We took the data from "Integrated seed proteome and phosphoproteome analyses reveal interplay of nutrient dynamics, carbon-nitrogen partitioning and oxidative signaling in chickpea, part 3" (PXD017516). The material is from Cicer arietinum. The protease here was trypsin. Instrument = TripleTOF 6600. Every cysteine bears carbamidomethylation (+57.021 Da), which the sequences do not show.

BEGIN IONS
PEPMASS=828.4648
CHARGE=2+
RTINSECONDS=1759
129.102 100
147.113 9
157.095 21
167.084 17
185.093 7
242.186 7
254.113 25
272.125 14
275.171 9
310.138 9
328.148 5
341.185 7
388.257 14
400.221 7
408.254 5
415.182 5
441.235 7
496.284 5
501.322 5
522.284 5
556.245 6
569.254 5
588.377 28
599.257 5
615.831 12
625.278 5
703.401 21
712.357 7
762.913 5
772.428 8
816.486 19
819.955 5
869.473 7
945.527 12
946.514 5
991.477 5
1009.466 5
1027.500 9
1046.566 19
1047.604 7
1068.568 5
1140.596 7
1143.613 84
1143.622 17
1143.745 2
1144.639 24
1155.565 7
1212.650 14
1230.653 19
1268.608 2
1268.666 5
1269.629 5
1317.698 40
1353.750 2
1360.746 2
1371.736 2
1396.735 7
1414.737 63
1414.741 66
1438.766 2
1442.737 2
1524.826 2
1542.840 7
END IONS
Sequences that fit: {"IKPSSPTELDSLLGAK": "99%"}
Chemical formula: C73H126N18O25
Calculated mass: 1654.9142 Da
Precursor error: +0.5 ppm
Residues the ladder does not order: S11-L12
Interpreted peaks: y1 at 147.113, y3 at 275.171, y4 at 388.257, y6 at 588.377, y7 at 703.401, y8 at 816.486, y9 at 945.527, y10 at 1046.566, y11 at 1143.622, y12 at 1230.653, y12^2 at 615.831, y13 at 1317.698, y14 at 1414.741, y15 at 1542.840, b2 at 242.186, b10 at 1068.568, b12 at 1268.666, b14 at 1438.766, y1-H2O at 129.102, y12-H2O at 1212.650, y14-H2O at 1396.735, y15-H2O at 1524.826, y15-H2O^2 at 762.913, b4-H2O at 408.254, b5-NH3 at 496.284, prec-NH3^2 at 819.955, internal PS at 185.093, internal PSS-H2O at 254.113, internal PSS at 272.125, internal PTE-H2O at 310.138, internal PTE at 328.148, internal KPSS at 400.221, internal SPTE at 415.182, internal PTEL at 441.235